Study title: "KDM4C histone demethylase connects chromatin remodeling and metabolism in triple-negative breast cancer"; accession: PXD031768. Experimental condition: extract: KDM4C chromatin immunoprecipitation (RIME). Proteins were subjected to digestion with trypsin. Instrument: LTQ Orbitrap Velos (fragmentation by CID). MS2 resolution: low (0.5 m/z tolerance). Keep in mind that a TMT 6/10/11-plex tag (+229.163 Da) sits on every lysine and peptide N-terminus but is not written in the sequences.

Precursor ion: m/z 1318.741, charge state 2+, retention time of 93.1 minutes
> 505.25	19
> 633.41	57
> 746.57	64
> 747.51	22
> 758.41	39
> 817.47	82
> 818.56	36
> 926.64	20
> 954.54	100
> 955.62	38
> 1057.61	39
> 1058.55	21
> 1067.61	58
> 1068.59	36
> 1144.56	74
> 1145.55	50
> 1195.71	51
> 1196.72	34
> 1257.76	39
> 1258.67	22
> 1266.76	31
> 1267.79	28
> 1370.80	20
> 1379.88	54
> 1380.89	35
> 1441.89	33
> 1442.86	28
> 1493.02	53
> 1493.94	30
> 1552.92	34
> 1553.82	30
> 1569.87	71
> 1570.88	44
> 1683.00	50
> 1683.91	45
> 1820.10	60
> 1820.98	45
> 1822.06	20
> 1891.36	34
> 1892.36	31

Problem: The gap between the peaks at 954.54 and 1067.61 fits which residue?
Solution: Observed 113.07, residue mass 113.08, matched to leucine or isoleucine (L/I).

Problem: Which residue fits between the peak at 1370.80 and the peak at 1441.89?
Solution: Gap of 71.09 observed, consistent with residue mass 71.04 for alanine (A).

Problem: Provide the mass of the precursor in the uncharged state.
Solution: M = (m/z − 1.00728) × 2 = 2635.467 Da.

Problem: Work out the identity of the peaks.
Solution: [(505.25, "b3"), (633.41, "b4"), (746.57, "b5"), (747.51, "b5 isotope"), (758.41, "y7"), (817.47, "b6"), (818.56, "b6 isotope"), (926.64, "a7"), (954.54, "b7"), (955.62, "b7 isotope"), (1057.61, "y10"), (1058.55, "y10 isotope"), (1067.61, "b8"), (1068.59, "b8 isotope"), (1144.56, "y11"), (1145.55, "y11 isotope"), (1195.71, "b9"), (1196.72, "b9 isotope"), (1257.76, "y12"), (1258.67, "y12 isotope"), (1266.76, "b10"), (1267.79, "b10 isotope"), (1370.80, "y13"), (1379.88, "b11"), (1380.89, "b11 isotope"), (1441.89, "y14"), (1442.86, "y14 isotope"), (1493.02, "b12"), (1493.94, "b12 isotope"), (1569.87, "y15"), (1570.88, "y15 isotope"), (1683.00, "y16"), (1683.91, "y16 isotope"), (1820.10, "y17"), (1820.98, "y17 isotope")]

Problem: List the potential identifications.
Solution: FGAQLAHIQALISGIEAQLGDVR 99%

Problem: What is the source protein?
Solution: Keratin, type I cytoskeletal 19 (KRT19, P08727), residues 331 to 353.

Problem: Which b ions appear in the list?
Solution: b3, b4, b5, b6, b7, b8, b9, b10, b11 and b12.

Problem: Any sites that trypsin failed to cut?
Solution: No.